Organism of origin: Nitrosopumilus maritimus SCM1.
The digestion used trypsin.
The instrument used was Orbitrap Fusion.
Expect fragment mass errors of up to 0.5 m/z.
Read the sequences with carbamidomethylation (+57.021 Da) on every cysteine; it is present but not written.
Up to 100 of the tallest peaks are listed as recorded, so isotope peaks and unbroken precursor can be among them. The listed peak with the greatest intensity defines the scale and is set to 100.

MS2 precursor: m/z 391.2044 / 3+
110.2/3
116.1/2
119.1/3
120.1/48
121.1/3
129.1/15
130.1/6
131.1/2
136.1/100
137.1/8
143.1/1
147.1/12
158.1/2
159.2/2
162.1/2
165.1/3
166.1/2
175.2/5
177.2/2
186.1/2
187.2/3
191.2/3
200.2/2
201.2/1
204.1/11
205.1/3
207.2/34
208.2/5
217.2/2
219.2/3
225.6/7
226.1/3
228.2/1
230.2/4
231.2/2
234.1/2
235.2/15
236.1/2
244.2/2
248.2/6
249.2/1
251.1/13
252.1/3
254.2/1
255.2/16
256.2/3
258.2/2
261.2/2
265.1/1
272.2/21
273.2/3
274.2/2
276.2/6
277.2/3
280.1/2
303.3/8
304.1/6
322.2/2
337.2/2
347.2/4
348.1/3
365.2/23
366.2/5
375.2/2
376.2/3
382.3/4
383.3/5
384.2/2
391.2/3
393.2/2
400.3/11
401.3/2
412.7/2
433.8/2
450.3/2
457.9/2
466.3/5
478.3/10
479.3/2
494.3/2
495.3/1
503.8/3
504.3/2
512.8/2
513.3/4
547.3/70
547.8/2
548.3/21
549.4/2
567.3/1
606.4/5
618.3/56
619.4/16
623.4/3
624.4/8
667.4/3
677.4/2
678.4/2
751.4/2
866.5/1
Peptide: FGTDKEFVTK
Chance of being right: 0.90
Molecular formula: C54H82N12O17
Precursor mass error: -0.6 ppm
Bond coverage: 7 of 9
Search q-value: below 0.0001
Source protein: Aminotransferase (Nmar_0177, A9A1V2)
Location: 334-343
Precursor neutral mass: 1170.591 Da
Fragment assignments:
immonium F	120.1
y1-H2O	129.1
y6^3+	251.1
y1	147.1
y2	248.2
y3	347.2
y5	623.4
y6^2+	376.2
b6	678.4
y9^2+	512.8